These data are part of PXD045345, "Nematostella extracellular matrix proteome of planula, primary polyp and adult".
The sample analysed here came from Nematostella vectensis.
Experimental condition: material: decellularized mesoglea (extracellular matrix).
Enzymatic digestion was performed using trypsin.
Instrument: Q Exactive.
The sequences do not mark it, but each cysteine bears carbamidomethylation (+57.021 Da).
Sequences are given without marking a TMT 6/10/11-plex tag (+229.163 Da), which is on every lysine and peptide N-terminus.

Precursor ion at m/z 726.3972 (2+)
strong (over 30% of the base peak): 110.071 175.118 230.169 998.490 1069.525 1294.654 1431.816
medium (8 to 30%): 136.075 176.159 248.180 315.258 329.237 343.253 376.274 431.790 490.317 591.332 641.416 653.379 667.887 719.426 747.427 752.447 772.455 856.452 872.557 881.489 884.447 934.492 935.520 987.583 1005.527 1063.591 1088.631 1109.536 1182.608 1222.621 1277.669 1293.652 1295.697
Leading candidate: IGLQMYQVDR (99%)
Modified residues: only the fixed ones
Calculated mass: 1450.7805 Da
Matched intensity: 35%
Bond coverage: 5 of 9
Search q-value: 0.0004
Taxon: Nematostella vectensis
Observed mass: 1450.780 Da
Peak assignments: imm(Y) at 136.075, y1 at 175.118, tag ion at 230.169, a1 at 315.258, b1 at 343.253, b4 at 641.416, b5 at 772.455, b6 at 935.520, y9 at 1109.536, b9 at 1277.669